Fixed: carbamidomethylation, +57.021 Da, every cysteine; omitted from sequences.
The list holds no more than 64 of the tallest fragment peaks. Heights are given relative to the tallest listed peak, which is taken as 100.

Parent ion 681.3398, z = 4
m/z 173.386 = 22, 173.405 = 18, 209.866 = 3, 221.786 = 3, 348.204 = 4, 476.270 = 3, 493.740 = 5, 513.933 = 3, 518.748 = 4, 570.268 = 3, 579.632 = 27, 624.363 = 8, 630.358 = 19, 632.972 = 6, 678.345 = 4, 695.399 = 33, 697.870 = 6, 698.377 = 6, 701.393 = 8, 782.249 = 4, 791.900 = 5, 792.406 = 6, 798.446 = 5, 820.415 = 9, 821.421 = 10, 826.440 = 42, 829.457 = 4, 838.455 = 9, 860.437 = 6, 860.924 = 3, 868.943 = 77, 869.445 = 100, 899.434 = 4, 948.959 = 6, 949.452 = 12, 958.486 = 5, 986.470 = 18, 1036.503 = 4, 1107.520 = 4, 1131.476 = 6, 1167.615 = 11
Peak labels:
- 869.445: y17^2+ isotope
- 868.943: y17^2+
- 826.440: b7
- 695.399: b6
- 579.632: y17^3+
- 630.358: y6
- 986.470: b8
- 1167.615: y11
- 821.421: y8-NH3
- 820.415: y16^2+
- 838.455: y8
- 701.393: y7
- 624.363: b5
- 792.406: y15^2+ isotope
- 948.959: y18^2+
- 698.377: y13^2+ isotope
- 860.437: y17-NH3^2+
- 697.870: y13^2+
- 632.972: y18^3+
- 791.900: y15^2+
- 798.446: a7
- 493.740: b8^2+
- 348.204: b6^2+
- 476.270: y9^2+
- 570.268: internal PGGMNI
Interpretation: RPAIWAMCPGGMNISELHAPSLTGR (prob. 0.99)
Elemental formula: C117H188N36O33S3; Calculated monoisotopic mass: 2721.3302 Da; Mass error: -0.0 ppm; Backbone bonds with an ion: 12 of 24; Taxon: Ferrimicrobium acidiphilum; Measured neutral mass: 2721.330 Da; Order not fixed by the main ion series: R1-W5, G11-M12, N13-I14, S15-E16, P20-R25

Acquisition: Organism(s): Ferrimicrobium acidiphilum DSM 19497. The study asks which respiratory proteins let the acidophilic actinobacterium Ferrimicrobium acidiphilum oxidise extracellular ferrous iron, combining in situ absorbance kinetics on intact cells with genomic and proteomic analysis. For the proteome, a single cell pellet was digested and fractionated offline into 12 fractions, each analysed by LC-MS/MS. Sample conditions: run type: fraction series; strain: DSM 19497; material: cells; fraction: basic reverse phase fraction 04. Cleaved with trypsin. Fragment spectra were generated by HCD and measured on Orbitrap Fusion.